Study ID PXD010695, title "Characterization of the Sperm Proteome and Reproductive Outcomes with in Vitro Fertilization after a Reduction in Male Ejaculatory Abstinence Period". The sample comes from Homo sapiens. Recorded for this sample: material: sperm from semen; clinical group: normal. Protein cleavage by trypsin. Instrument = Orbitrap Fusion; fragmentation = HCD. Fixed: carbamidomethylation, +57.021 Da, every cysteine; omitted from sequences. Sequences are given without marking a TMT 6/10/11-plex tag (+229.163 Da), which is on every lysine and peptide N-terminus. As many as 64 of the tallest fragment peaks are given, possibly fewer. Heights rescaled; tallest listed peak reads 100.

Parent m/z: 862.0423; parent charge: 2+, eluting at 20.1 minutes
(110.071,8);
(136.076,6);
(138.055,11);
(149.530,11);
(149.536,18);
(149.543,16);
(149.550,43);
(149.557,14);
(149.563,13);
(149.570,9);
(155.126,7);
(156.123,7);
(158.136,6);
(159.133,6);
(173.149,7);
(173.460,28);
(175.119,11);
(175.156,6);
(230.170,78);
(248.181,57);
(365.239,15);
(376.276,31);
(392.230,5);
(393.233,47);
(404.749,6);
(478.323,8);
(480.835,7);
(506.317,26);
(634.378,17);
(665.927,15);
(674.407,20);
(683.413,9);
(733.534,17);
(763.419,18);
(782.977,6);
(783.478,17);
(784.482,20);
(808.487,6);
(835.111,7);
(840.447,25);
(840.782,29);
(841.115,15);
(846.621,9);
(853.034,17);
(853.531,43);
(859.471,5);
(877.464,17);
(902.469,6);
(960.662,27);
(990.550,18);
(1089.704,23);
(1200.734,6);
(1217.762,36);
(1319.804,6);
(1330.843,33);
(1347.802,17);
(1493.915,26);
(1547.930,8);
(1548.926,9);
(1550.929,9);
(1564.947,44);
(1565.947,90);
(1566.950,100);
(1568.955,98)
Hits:
1. YIQENLKK 0.99
Modifications: only the fixed ones | Elemental formula: C71[13C]12H138N15[15N]3O20 | Error: +3.0 ppm | Explained intensity: 40% | Bonds covered: 7 of 7 | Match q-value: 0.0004 | Protein's organism: Homo sapiens | Precursor neutral mass: 1722.070 Da | Stretches of unproven order: none
Matched peaks:
(110.071,8) ?;
(136.076,6) Y immonium;
(138.055,11) ?;
(149.530,11) ?;
(149.536,18) ?;
(149.543,16) ?;
(149.550,43) ?;
(149.557,14) ?;
(149.563,13) ?;
(149.570,9) ?;
(155.126,7) ?;
(156.123,7) ?;
(158.136,6) ?;
(159.133,6) ?;
(173.149,7) ?;
(173.460,28) ?;
(175.119,11) ?;
(175.156,6) ?;
(230.170,78) intact tag;
(248.181,57) ?;
(365.239,15) a1;
(376.276,31) y1;
(392.230,5) ?;
(393.233,47) b1;
(404.749,6) ?;
(478.323,8) a2;
(480.835,7) y4^2;
(506.317,26) b2;
(634.378,17) b3;
(665.927,15) y7^2;
(674.407,20) b7^2;
(683.413,9) ?;
(733.534,17) y2;
(763.419,18) b4;
(782.977,6) ?;
(783.478,17) ?;
(784.482,20) ?;
(808.487,6) ?;
(835.111,7) ?;
(840.447,25) ?;
(840.782,29) ?;
(841.115,15) ?;
(846.621,9) y3;
(853.034,17) parent-H2O^2;
(853.531,43) parent-NH3^2;
(859.471,5) ?;
(877.464,17) b5;
(902.469,6) ?;
(960.662,27) y4;
(990.550,18) b6;
(1089.704,23) y5;
(1200.734,6) y6-NH3;
(1217.762,36) y6;
(1319.804,6) a7;
(1330.843,33) y7;
(1347.802,17) b7;
(1493.915,26) ?;
(1547.930,8) ?;
(1548.926,9) ?;
(1550.929,9) ?;
(1564.947,44) ?;
(1565.947,90) ?;
(1566.950,100) ?;
(1568.955,98) ?